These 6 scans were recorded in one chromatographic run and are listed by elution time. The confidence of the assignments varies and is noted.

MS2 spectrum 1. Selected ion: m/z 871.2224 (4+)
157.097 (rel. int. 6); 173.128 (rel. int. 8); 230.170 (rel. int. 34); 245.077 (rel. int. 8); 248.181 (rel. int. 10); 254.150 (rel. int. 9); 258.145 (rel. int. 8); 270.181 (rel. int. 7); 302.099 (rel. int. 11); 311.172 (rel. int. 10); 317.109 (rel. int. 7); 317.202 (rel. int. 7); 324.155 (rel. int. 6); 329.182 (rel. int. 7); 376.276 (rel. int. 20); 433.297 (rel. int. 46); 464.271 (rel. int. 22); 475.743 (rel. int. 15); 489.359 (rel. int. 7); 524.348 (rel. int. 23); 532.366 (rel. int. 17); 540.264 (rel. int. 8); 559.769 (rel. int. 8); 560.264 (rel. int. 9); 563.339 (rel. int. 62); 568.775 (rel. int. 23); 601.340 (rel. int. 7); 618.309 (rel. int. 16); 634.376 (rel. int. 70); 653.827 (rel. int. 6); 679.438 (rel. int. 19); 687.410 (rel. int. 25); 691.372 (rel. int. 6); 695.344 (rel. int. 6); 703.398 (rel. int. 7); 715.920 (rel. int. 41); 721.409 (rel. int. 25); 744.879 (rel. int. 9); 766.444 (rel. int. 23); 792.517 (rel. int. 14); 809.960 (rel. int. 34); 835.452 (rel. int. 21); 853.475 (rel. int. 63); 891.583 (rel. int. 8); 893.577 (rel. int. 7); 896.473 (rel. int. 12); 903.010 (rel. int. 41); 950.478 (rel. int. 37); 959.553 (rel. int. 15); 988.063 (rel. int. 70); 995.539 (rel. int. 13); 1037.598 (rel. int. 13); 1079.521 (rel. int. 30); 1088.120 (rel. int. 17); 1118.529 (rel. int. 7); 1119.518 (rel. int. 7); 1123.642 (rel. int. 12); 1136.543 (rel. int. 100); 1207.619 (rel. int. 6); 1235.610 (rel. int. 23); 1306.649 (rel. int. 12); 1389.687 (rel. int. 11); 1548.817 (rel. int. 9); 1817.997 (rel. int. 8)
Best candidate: (tmt)-SFVASNDEGVATVGLVSSTGPGGDRVLFVGK(tmt) as its M+1 isotope 0.99
Calculated mass: 3479.8666 Da
Share of listed intensity explained: 83%
Precursor neutral mass: 3480.860 Da (M+1 peak)
Ion assignments:
157.097 (rel. int. 6) internal-GV; 173.128 (rel. int. 8) ?; 230.170 (rel. int. 34) intact tag; 245.077 (rel. int. 8) internal-DE; 248.181 (rel. int. 10) ?; 254.150 (rel. int. 9) ?; 258.145 (rel. int. 8) internal-VAS; 270.181 (rel. int. 7) internal-VGL; 302.099 (rel. int. 11) internal-DEG; 311.172 (rel. int. 10) ?; 317.109 (rel. int. 7) internal-SND; 317.202 (rel. int. 7) b1+; 324.155 (rel. int. 6) ?; 329.182 (rel. int. 7) internal-GVAT; 376.276 (rel. int. 20) y1+; 433.297 (rel. int. 46) y2+; 464.271 (rel. int. 22) b2+; 475.743 (rel. int. 15) ?; 489.359 (rel. int. 7) ?; 524.348 (rel. int. 23) y7++; 532.366 (rel. int. 17) y3+; 540.264 (rel. int. 8) ?; 559.769 (rel. int. 8) ?; 560.264 (rel. int. 9) ?; 563.339 (rel. int. 62) b3+; 568.775 (rel. int. 23) ?; 601.340 (rel. int. 7) ?; 618.309 (rel. int. 16) ?; 634.376 (rel. int. 70) b4+; 653.827 (rel. int. 6) ?; 679.438 (rel. int. 19) y4+; 687.410 (rel. int. 25) y11++; 691.372 (rel. int. 6) ?; 695.344 (rel. int. 6) ?; 703.398 (rel. int. 7) b5-H2O+; 715.920 (rel. int. 41) y12++; 721.409 (rel. int. 25) b5+; 744.879 (rel. int. 9) ?; 766.444 (rel. int. 23) y13++; 792.517 (rel. int. 14) y5+; 809.960 (rel. int. 34) y14++; 835.452 (rel. int. 21) b6+; 853.475 (rel. int. 63) y15++; 891.583 (rel. int. 8) y6+; 893.577 (rel. int. 7) ?; 896.473 (rel. int. 12) ?; 903.010 (rel. int. 41) y16++; 950.478 (rel. int. 37) b7+; 959.553 (rel. int. 15) y17++; 988.063 (rel. int. 70) y18++; 995.539 (rel. int. 13) ?; 1037.598 (rel. int. 13) y19++; 1079.521 (rel. int. 30) b8+; 1088.120 (rel. int. 17) y20++; 1118.529 (rel. int. 7) b9-H2O+; 1119.518 (rel. int. 7) b9-NH3+; 1123.642 (rel. int. 12) y21++; 1136.543 (rel. int. 100) b9+; 1207.619 (rel. int. 6) a10+; 1235.610 (rel. int. 23) b10+; 1306.649 (rel. int. 12) b11+; 1389.687 (rel. int. 11) b12-H2O+; 1548.817 (rel. int. 9) ?; 1817.997 (rel. int. 8) ?

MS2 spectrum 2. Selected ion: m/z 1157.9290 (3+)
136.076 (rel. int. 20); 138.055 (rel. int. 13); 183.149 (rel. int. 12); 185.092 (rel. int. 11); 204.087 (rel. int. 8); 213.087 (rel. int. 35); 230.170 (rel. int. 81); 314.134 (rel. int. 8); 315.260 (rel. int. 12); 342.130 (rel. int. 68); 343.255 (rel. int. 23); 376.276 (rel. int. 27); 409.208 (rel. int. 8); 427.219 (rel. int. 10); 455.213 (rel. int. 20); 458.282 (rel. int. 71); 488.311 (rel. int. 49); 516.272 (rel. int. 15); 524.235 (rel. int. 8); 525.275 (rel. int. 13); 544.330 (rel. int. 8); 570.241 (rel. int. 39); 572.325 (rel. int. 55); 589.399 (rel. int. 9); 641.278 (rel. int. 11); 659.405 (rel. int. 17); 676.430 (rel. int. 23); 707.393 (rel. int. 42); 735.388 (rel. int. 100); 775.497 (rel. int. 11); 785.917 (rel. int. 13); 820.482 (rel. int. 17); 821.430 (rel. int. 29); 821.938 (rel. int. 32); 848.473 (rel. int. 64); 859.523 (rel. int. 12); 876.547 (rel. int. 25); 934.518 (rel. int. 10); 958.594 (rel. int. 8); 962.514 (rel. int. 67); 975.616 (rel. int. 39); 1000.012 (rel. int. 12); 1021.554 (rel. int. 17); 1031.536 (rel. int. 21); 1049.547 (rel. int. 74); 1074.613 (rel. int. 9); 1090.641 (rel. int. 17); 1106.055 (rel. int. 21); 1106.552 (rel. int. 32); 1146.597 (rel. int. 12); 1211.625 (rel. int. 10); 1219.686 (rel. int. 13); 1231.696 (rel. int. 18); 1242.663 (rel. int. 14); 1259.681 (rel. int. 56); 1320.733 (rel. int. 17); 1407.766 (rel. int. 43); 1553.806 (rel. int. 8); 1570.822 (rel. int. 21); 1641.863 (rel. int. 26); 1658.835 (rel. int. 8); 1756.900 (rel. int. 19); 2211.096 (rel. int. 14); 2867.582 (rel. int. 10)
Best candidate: (tmt)-LDNYLNSPLPDEIDAYSTEDVTVSGRK(tmt) as its M+2 isotope 0.99
Calculated mass: 3468.7666 Da
Share of listed intensity explained: 92%
Precursor neutral mass: 3470.765 Da (M+2 peak)
Ion assignments:
136.076 (rel. int. 20) Y immonium; 138.055 (rel. int. 13) ?; 183.149 (rel. int. 12) ?; 185.092 (rel. int. 11) internal-SP; 204.087 (rel. int. 8) ?; 213.087 (rel. int. 35) internal-PD; 230.170 (rel. int. 81) intact tag; 314.134 (rel. int. 8) ?; 315.260 (rel. int. 12) a1+; 342.130 (rel. int. 68) internal-PDE; 343.255 (rel. int. 23) b1+; 376.276 (rel. int. 27) y1+; 409.208 (rel. int. 8) ?; 427.219 (rel. int. 10) ?; 455.213 (rel. int. 20) internal-LPDE; 458.282 (rel. int. 71) b2+; 488.311 (rel. int. 49) y7++; 516.272 (rel. int. 15) ?; 524.235 (rel. int. 8) ?; 525.275 (rel. int. 13) ?; 544.330 (rel. int. 8) a3+; 570.241 (rel. int. 39) internal-PDEID; 572.325 (rel. int. 55) b3+; 589.399 (rel. int. 9) y3+; 641.278 (rel. int. 11) internal-PDEIDA; 659.405 (rel. int. 17) y4-NH3+; 676.430 (rel. int. 23) y4+; 707.393 (rel. int. 42) a4+; 735.388 (rel. int. 100) b4+; 775.497 (rel. int. 11) y5+; 785.917 (rel. int. 13) y12++; 820.482 (rel. int. 17) a5+; 821.430 (rel. int. 29) y13++; 821.938 (rel. int. 32) y13++ 13C; 848.473 (rel. int. 64) b5+; 859.523 (rel. int. 12) y6-NH3+; 876.547 (rel. int. 25) y6+; 934.518 (rel. int. 10) a6+; 958.594 (rel. int. 8) y7-NH3+; 962.514 (rel. int. 67) b6+; 975.616 (rel. int. 39) y7+; 1000.012 (rel. int. 12) y16++; 1021.554 (rel. int. 17) a7+; 1031.536 (rel. int. 21) b7-H2O+; 1049.547 (rel. int. 74) b7+; 1074.613 (rel. int. 9) ?; 1090.641 (rel. int. 17) y8+; 1106.055 (rel. int. 21) y18++; 1106.552 (rel. int. 32) y18++ 13C; 1146.597 (rel. int. 12) b8+; 1211.625 (rel. int. 10) ?; 1219.686 (rel. int. 13) y9+; 1231.696 (rel. int. 18) a9+; 1242.663 (rel. int. 14) b9-NH3+; 1259.681 (rel. int. 56) b9+; 1320.733 (rel. int. 17) y10+; 1407.766 (rel. int. 43) y11+; 1553.806 (rel. int. 8) y12-NH3+; 1570.822 (rel. int. 21) y12+; 1641.863 (rel. int. 26) y13+; 1658.835 (rel. int. 8) ?; 1756.900 (rel. int. 19) y14+; 2211.096 (rel. int. 14) y18+; 2867.582 (rel. int. 10) ?

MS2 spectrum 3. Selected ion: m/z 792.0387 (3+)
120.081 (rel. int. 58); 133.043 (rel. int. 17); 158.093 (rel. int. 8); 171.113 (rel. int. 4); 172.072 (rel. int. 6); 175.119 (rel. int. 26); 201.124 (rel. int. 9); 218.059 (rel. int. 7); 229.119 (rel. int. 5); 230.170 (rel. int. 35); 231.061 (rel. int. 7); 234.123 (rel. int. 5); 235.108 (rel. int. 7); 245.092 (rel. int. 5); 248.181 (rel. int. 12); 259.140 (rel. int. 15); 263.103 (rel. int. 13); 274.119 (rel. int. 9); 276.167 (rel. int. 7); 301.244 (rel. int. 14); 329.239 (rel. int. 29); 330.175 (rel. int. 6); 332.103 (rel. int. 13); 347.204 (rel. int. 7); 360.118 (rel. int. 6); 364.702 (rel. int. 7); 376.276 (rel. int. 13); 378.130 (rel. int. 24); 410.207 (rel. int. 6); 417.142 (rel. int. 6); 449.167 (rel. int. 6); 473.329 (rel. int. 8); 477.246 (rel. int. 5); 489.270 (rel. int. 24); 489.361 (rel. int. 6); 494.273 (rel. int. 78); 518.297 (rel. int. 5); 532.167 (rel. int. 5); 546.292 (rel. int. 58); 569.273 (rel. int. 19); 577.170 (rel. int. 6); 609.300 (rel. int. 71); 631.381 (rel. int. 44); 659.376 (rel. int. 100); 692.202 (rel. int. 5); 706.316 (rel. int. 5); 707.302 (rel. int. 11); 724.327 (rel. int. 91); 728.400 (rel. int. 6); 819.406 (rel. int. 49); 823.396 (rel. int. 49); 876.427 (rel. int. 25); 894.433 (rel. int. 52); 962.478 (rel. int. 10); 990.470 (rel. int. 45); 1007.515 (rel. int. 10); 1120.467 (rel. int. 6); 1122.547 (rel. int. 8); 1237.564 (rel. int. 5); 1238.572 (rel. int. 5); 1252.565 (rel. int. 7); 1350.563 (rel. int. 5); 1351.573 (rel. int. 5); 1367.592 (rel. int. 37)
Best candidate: (tmt)-VC(cam)GLC(cam)GNFDDIAVN(deam)DFATR 0.99
Calculated mass: 2373.0932 Da
Mass error: +0.4 ppm
Share of listed intensity explained: 90%
Precursor neutral mass: 2373.094 Da
Ion assignments:
120.081 (rel. int. 58) F immonium; 133.043 (rel. int. 17) C(cam) immonium; 158.093 (rel. int. 8) y1-NH3+; 171.113 (rel. int. 4) internal-GL; 172.072 (rel. int. 6) internal-GN; 175.119 (rel. int. 26) y1+; 201.124 (rel. int. 9) internal-DI-CO; 218.059 (rel. int. 7) internal-C(cam)G; 229.119 (rel. int. 5) internal-DI; 230.170 (rel. int. 35) intact tag; 231.061 (rel. int. 7) internal-DD; 234.123 (rel. int. 5) ?; 235.108 (rel. int. 7) internal-FD-CO; 245.092 (rel. int. 5) ?; 248.181 (rel. int. 12) ?; 259.140 (rel. int. 15) y2-NH3+; 263.103 (rel. int. 13) internal-FD; 274.119 (rel. int. 9) ?; 276.167 (rel. int. 7) y2+; 301.244 (rel. int. 14) a1+; 329.239 (rel. int. 29) b1+; 330.175 (rel. int. 6) y3-NH3+; 332.103 (rel. int. 13) internal-C(cam)GN; 347.204 (rel. int. 7) y3+; 360.118 (rel. int. 6) ?; 364.702 (rel. int. 7) ?; 376.276 (rel. int. 13) ?; 378.130 (rel. int. 24) internal-FDD; 410.207 (rel. int. 6) ?; 417.142 (rel. int. 6) ?; 449.167 (rel. int. 6) internal-N(deam)DFA; 473.329 (rel. int. 8) ?; 477.246 (rel. int. 5) y4-NH3+; 489.270 (rel. int. 24) b2+; 489.361 (rel. int. 6) ?; 494.273 (rel. int. 78) y4+; 518.297 (rel. int. 5) a3+; 532.167 (rel. int. 5) ?; 546.292 (rel. int. 58) b3+; 569.273 (rel. int. 19) ?; 577.170 (rel. int. 6) ?; 609.300 (rel. int. 71) y5+; 631.381 (rel. int. 44) a4+; 659.376 (rel. int. 100) b4+; 692.202 (rel. int. 5) ?; 706.316 (rel. int. 5) y6-H2O+; 707.302 (rel. int. 11) y6-NH3+; 724.327 (rel. int. 91) y6+; 728.400 (rel. int. 6) ?; 819.406 (rel. int. 49) b5+; 823.396 (rel. int. 49) y7+; 876.427 (rel. int. 25) b6+; 894.433 (rel. int. 52) y8+; 962.478 (rel. int. 10) a7+; 990.470 (rel. int. 45) b7+; 1007.515 (rel. int. 10) y9+; 1120.467 (rel. int. 6) ?; 1122.547 (rel. int. 8) y10+; 1237.564 (rel. int. 5) y11+; 1238.572 (rel. int. 5) y11+ 13C; 1252.565 (rel. int. 7) b9+; 1350.563 (rel. int. 5) b10-NH3+; 1351.573 (rel. int. 5) b10-NH3+ 13C; 1367.592 (rel. int. 37) b10+

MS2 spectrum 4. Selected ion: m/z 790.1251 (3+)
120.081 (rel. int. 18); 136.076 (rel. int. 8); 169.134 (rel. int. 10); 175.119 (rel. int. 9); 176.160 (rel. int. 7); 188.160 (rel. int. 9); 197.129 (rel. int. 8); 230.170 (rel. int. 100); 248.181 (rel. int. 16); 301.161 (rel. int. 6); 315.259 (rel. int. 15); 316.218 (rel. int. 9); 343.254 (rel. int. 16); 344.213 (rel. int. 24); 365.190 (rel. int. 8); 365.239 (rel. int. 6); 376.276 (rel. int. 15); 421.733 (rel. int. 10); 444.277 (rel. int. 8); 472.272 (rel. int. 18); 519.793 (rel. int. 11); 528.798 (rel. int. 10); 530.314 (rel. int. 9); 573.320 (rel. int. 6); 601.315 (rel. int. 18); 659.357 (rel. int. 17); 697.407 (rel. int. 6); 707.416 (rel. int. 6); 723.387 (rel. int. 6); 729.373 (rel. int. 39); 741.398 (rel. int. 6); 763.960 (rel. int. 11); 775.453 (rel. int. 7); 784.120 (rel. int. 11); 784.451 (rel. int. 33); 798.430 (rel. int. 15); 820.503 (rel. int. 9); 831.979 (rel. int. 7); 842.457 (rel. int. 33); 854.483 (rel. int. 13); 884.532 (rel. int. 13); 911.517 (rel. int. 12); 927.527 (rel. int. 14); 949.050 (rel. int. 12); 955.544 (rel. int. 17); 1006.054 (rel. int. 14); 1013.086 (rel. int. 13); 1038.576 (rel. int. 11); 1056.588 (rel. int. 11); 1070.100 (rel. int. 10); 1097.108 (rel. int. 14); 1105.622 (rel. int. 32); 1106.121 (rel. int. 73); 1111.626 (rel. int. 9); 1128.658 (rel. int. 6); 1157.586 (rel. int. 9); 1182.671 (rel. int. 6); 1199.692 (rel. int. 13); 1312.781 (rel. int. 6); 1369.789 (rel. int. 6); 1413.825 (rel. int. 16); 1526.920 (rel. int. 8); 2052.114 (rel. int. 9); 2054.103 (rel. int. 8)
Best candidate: (tmt)-NQEQLLTLASILRED(-h2o)GK(tmt) 0.80; alternatively (tmt)-NQEQLLTLASILRE(-h2o)DGK(tmt) 0.05
Same sequence; the site is what is uncertain.
Precursor neutral mass: 2367.353 Da
Ion assignments for the first candidate:
120.081 (rel. int. 18) ?; 136.076 (rel. int. 8) ?; 169.134 (rel. int. 10) ?; 175.119 (rel. int. 9) ?; 176.160 (rel. int. 7) ?; 188.160 (rel. int. 9) ?; 197.129 (rel. int. 8) ?; 230.170 (rel. int. 100) intact tag; 248.181 (rel. int. 16) ?; 301.161 (rel. int. 6) ?; 315.259 (rel. int. 15) ?; 316.218 (rel. int. 9) a1+; 343.254 (rel. int. 16) ?; 344.213 (rel. int. 24) b1+; 365.190 (rel. int. 8) ?; 365.239 (rel. int. 6) ?; 376.276 (rel. int. 15) y1+; 421.733 (rel. int. 10) ?; 444.277 (rel. int. 8) a2+; 472.272 (rel. int. 18) b2+; 519.793 (rel. int. 11) ?; 528.798 (rel. int. 10) ?; 530.314 (rel. int. 9) y3+; 573.320 (rel. int. 6) a3+; 601.315 (rel. int. 18) b3+; 659.357 (rel. int. 17) y4+; 697.407 (rel. int. 6) ?; 707.416 (rel. int. 6) y11++; 723.387 (rel. int. 6) ?; 729.373 (rel. int. 39) b4+; 741.398 (rel. int. 6) ?; 763.960 (rel. int. 11) y12++; 775.453 (rel. int. 7) ?; 784.120 (rel. int. 11) precursor-H2O+++; 784.451 (rel. int. 33) precursor-NH3+++; 798.430 (rel. int. 15) y5-NH3+; 820.503 (rel. int. 9) y13++; 831.979 (rel. int. 7) ?; 842.457 (rel. int. 33) b5+; 854.483 (rel. int. 13) ?; 884.532 (rel. int. 13) y14++; 911.517 (rel. int. 12) y6-NH3+; 927.527 (rel. int. 14) ?; 949.050 (rel. int. 12) y15++; 955.544 (rel. int. 17) b6+; 1006.054 (rel. int. 14) ?; 1013.086 (rel. int. 13) y16++; 1038.576 (rel. int. 11) b7-H2O+; 1056.588 (rel. int. 11) b7+; 1070.100 (rel. int. 10) ?; 1097.108 (rel. int. 14) ?; 1105.622 (rel. int. 32) ?; 1106.121 (rel. int. 73) ?; 1111.626 (rel. int. 9) y8-NH3+; 1128.658 (rel. int. 6) y8+; 1157.586 (rel. int. 9) ?; 1182.671 (rel. int. 6) y9-NH3+; 1199.692 (rel. int. 13) y9+; 1312.781 (rel. int. 6) y10+; 1369.789 (rel. int. 6) ?; 1413.825 (rel. int. 16) y11+; 1526.920 (rel. int. 8) y12+; 2052.114 (rel. int. 9) ?; 2054.103 (rel. int. 8) ?

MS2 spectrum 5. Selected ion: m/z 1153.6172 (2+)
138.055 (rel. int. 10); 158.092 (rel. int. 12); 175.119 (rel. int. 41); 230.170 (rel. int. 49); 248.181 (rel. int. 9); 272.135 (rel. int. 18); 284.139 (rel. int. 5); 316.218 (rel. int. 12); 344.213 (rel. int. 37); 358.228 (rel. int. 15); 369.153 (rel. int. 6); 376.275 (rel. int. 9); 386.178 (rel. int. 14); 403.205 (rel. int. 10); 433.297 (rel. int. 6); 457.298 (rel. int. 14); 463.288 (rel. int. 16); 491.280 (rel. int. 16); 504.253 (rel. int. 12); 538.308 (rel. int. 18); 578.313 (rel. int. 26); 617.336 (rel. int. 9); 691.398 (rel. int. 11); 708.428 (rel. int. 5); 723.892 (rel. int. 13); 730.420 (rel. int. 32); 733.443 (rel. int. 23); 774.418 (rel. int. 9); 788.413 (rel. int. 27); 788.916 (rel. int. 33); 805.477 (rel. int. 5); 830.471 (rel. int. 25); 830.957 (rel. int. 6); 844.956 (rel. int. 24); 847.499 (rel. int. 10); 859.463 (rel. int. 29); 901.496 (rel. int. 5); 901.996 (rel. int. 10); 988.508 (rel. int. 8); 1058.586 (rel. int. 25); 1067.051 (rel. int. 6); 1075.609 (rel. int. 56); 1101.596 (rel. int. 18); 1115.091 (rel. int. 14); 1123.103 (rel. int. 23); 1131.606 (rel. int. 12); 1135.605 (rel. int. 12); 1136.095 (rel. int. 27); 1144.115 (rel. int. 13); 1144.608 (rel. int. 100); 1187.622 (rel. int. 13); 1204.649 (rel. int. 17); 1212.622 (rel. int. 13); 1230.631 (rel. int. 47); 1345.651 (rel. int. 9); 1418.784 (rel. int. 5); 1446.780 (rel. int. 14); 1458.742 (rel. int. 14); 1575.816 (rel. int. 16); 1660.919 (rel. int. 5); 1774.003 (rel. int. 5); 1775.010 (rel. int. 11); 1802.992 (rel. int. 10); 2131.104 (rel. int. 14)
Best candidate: (tmt)-NFSLRLDELEELLTNNR as its M+1 isotope 0.99
Calculated mass: 2304.2277 Da
Share of listed intensity explained: 77%
Precursor neutral mass: 2305.220 Da (M+1 peak)
Ion assignments:
138.055 (rel. int. 10) ?; 158.092 (rel. int. 12) y1-NH3+; 175.119 (rel. int. 41) y1+; 230.170 (rel. int. 49) intact tag; 248.181 (rel. int. 9) ?; 272.135 (rel. int. 18) y2-NH3+; 284.139 (rel. int. 5) ?; 316.218 (rel. int. 12) a1+; 344.213 (rel. int. 37) b1+; 358.228 (rel. int. 15) ?; 369.153 (rel. int. 6) ?; 376.275 (rel. int. 9) ?; 386.178 (rel. int. 14) y3-NH3+; 403.205 (rel. int. 10) y3+; 433.297 (rel. int. 6) ?; 457.298 (rel. int. 14) ?; 463.288 (rel. int. 16) a2+; 491.280 (rel. int. 16) b2+; 504.253 (rel. int. 12) y4+; 538.308 (rel. int. 18) ?; 578.313 (rel. int. 26) b3+; 617.336 (rel. int. 9) y5+; 691.398 (rel. int. 11) b4+; 708.428 (rel. int. 5) ?; 723.892 (rel. int. 13) b10++; 730.420 (rel. int. 32) y6+; 733.443 (rel. int. 23) ?; 774.418 (rel. int. 9) ?; 788.413 (rel. int. 27) b11++; 788.916 (rel. int. 33) b11++ 13C; 805.477 (rel. int. 5) ?; 830.471 (rel. int. 25) b5-NH3+; 830.957 (rel. int. 6) ?; 844.956 (rel. int. 24) b12++; 847.499 (rel. int. 10) b5+; 859.463 (rel. int. 29) y7+; 901.496 (rel. int. 5) b13++; 901.996 (rel. int. 10) b13++ 13C; 988.508 (rel. int. 8) y8+; 1058.586 (rel. int. 25) b7-NH3+; 1067.051 (rel. int. 6) ?; 1075.609 (rel. int. 56) b7+; 1101.596 (rel. int. 18) y9+; 1115.091 (rel. int. 14) ?; 1123.103 (rel. int. 23) ?; 1131.606 (rel. int. 12) ?; 1135.605 (rel. int. 12) ?; 1136.095 (rel. int. 27) ?; 1144.115 (rel. int. 13) precursor-H2O++; 1144.608 (rel. int. 100) precursor-NH3++; 1187.622 (rel. int. 13) b8-NH3+; 1204.649 (rel. int. 17) b8+; 1212.622 (rel. int. 13) y10-H2O+; 1230.631 (rel. int. 47) y10+; 1345.651 (rel. int. 9) y11+; 1418.784 (rel. int. 5) a10+; 1446.780 (rel. int. 14) b10+; 1458.742 (rel. int. 14) y12+; 1575.816 (rel. int. 16) b11+; 1660.919 (rel. int. 5) ?; 1774.003 (rel. int. 5) ?; 1775.010 (rel. int. 11) ?; 1802.992 (rel. int. 10) ?; 2131.104 (rel. int. 14) b16+

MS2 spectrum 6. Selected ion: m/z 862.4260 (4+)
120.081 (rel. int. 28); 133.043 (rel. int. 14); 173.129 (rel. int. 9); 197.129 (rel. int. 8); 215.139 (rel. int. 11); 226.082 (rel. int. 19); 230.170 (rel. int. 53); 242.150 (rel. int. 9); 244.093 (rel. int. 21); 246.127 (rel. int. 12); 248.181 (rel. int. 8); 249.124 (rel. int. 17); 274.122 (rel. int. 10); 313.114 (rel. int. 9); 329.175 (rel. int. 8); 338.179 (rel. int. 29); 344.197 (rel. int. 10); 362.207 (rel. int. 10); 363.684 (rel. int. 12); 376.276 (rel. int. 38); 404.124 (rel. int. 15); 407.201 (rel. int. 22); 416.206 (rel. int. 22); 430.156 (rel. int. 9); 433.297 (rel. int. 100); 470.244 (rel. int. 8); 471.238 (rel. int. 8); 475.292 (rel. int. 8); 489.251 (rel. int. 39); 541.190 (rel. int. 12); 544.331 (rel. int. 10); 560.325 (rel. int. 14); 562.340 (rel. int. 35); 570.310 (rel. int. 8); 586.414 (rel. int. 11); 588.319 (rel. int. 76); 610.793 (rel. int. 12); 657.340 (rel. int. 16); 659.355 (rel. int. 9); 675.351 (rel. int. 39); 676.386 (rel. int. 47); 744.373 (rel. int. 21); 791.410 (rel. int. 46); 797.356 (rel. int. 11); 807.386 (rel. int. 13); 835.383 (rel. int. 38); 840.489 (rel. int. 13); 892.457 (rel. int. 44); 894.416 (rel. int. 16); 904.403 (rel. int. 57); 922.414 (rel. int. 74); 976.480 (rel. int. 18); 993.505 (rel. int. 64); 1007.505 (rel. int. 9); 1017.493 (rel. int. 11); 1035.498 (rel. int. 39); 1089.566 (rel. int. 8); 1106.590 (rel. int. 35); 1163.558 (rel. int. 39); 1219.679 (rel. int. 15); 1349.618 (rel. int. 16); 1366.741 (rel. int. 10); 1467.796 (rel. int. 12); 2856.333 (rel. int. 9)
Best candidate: (tmt)-DGSVSC(cam)SLQGENEC(cam)LITFLITTDNEGK(tmt) as its M+1 isotope 0.85; alternatively (tmt)-DGSVSC(cam)SLQGEN(deam)EC(cam)LITFLITTDNEGK(tmt) 0.10
A deamidated peptide is hard to tell from a heavier isotope of the unmodified one.
Calculated mass: 3444.6794 Da
Share of listed intensity explained: 85%
Precursor neutral mass: 3445.675 Da (M+1 peak)
Ion assignments for the first candidate:
120.081 (rel. int. 28) F immonium; 133.043 (rel. int. 14) C(cam) immonium; 173.129 (rel. int. 9) ?; 197.129 (rel. int. 8) internal-IT-H2O; 215.139 (rel. int. 11) internal-IT; 226.082 (rel. int. 19) internal-EN-H2O; 230.170 (rel. int. 53) intact tag; 242.150 (rel. int. 9) internal-LQ; 244.093 (rel. int. 21) internal-EN; 246.127 (rel. int. 12) internal-C(cam)L-CO; 248.181 (rel. int. 8) ?; 249.124 (rel. int. 17) internal-TF; 274.122 (rel. int. 10) internal-C(cam)L; 313.114 (rel. int. 9) ?; 329.175 (rel. int. 8) ?; 338.179 (rel. int. 29) ?; 344.197 (rel. int. 10) internal-ITF-H2O; 362.207 (rel. int. 10) internal-ITF; 363.684 (rel. int. 12) ?; 376.276 (rel. int. 38) y1+; 404.124 (rel. int. 15) internal-NEC(cam); 407.201 (rel. int. 22) ?; 416.206 (rel. int. 22) ?; 430.156 (rel. int. 9) internal-GENE; 433.297 (rel. int. 100) y2+; 470.244 (rel. int. 8) ?; 471.238 (rel. int. 8) b3-H2O+; 475.292 (rel. int. 8) internal-LITF; 489.251 (rel. int. 39) b3+; 541.190 (rel. int. 12) ?; 544.331 (rel. int. 10) y3-H2O+; 560.325 (rel. int. 14) a4+; 562.340 (rel. int. 35) y3+; 570.310 (rel. int. 8) b4-H2O+; 586.414 (rel. int. 11) ?; 588.319 (rel. int. 76) b4+; 610.793 (rel. int. 12) ?; 657.340 (rel. int. 16) b5-H2O+; 659.355 (rel. int. 9) y4-NH3+; 675.351 (rel. int. 39) b5+; 676.386 (rel. int. 47) y4+; 744.373 (rel. int. 21) ?; 791.410 (rel. int. 46) y5+; 797.356 (rel. int. 11) ?; 807.386 (rel. int. 13) a6+; 835.383 (rel. int. 38) b6+; 840.489 (rel. int. 13) ?; 892.457 (rel. int. 44) y6+; 894.416 (rel. int. 16) a7+; 904.403 (rel. int. 57) b7-H2O+; 922.414 (rel. int. 74) b7+; 976.480 (rel. int. 18) y7-NH3+; 993.505 (rel. int. 64) y7+; 1007.505 (rel. int. 9) a8+; 1017.493 (rel. int. 11) b8-H2O+; 1035.498 (rel. int. 39) b8+; 1089.566 (rel. int. 8) y8-NH3+; 1106.590 (rel. int. 35) y8+; 1163.558 (rel. int. 39) b9+; 1219.679 (rel. int. 15) y9+; 1349.618 (rel. int. 16) b11+; 1366.741 (rel. int. 10) y10+; 1467.796 (rel. int. 12) y11+; 2856.333 (rel. int. 9) ?

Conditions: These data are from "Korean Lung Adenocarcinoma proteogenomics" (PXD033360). Species sampled: Homo sapiens. Proteins were digested with trypsin. Fragmentation was carried out by HCD, with Q Exactive as the instrument.